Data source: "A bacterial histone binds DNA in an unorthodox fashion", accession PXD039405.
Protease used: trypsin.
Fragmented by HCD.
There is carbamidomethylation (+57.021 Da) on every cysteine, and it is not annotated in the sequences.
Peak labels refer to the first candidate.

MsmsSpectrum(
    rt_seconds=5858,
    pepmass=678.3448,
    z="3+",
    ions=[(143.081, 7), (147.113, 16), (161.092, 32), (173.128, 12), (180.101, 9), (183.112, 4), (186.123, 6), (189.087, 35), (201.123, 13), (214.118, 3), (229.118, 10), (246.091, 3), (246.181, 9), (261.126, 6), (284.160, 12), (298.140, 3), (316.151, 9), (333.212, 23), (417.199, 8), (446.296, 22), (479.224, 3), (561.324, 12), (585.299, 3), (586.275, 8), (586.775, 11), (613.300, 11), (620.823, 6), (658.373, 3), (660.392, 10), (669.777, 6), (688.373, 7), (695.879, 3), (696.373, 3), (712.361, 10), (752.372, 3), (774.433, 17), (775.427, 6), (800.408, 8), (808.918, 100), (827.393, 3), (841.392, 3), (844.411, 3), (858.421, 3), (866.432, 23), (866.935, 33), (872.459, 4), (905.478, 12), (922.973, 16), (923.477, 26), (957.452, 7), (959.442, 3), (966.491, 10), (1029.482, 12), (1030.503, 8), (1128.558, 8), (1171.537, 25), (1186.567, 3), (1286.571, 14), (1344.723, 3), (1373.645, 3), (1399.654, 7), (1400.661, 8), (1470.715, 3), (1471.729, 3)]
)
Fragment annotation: 147.113 is y1; 161.092 is a2; 173.128 is internal SI-CO; 183.112 is internal SI-H2O; 186.123 is internal NV-CO; 189.087 is b2; 201.123 is internal SI; 214.118 is internal NV; 229.118 is internal ID; 246.091 is internal MN; 246.181 is y2; 284.160 is b3-H2O; 298.140 is internal SID-H2O; 316.151 is internal SID; 333.212 is y3; 417.199 is b4; 446.296 is y4; 561.324 is y5; 660.392 is y6; 695.879 is y12++; 712.361 is internal PERTEV; 774.433 is y7; 800.408 is y14-NH3++; 808.918 is y14++; 866.432 is y15++; 866.935 is y15++ isotope; 905.478 is y8; 922.973 is y16++; 923.477 is y16++ isotope; 966.491 is y17++; 1029.482 is b9; 1128.558 is b10; 1373.645 is b12
Likeliest peptide: TSIDPERTEVMNVDISVK
Probability: 99%
Formula: C85H145N23O32S
Theoretical neutral mass: 2032.0147 Da
Precursor mass error: -1.0 ppm
Matched intensity: 73%
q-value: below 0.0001
From protein: Outer membrane protein assembly factor BamA (B9G79_11370, A0A1Z3N9I4)
Location: 428-445
Taxon: Bdellovibrio bacteriovorus
Precursor neutral mass: 2032.013 Da
Order taken from the database: P5-E6, R7-E9